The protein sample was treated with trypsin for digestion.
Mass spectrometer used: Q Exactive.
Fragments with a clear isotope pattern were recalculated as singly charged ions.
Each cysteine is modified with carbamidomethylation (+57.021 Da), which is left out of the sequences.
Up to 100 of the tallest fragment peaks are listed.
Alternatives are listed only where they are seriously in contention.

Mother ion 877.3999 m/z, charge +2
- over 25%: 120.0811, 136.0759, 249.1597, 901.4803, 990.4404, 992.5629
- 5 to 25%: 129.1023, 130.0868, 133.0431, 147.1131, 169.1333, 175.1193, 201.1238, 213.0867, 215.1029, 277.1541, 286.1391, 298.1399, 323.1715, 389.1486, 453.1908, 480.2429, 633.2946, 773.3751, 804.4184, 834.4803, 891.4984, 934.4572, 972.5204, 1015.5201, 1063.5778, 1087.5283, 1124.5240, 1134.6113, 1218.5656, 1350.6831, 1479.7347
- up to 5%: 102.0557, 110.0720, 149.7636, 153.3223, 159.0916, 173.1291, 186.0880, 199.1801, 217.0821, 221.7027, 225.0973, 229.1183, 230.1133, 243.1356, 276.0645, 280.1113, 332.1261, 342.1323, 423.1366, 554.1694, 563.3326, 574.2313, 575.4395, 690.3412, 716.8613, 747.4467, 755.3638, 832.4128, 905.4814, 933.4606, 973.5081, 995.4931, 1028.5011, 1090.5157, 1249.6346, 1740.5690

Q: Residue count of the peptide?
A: Its length is 15 residues.

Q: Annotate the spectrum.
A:
* 147.1131 = y1+ +K
* 480.2429 = y4+ +FGE
* 804.4184 = y7+ +PQV
* 901.4803 = y8+ +P
* 972.5204 = y9+ +A
* 1087.5283 = y10+ +D
* 1218.5656 = y11+ +M
* 229.1183 = b2+ +ID
* 389.1486 = b3+ +C
* 129.1023 = y1-H2O+
* 130.0868 = y1-NH3+
* 690.3412 = y6-NH3+
* 201.1238 = a2+
* 323.1715 = internal PPQ
* 554.1694 = internal DCFM
* 102.0557 = imm(E)
* 120.0811 = imm(F)
* 133.0431 = imm(C(cam))

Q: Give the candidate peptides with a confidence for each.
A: IDCFMDAPPQVFGEK
Match probability: 0.99

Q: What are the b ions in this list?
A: b2 and b3.

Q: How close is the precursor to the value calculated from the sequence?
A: Referenced to the computed m/z of 877.3998, the error is +0.1 ppm.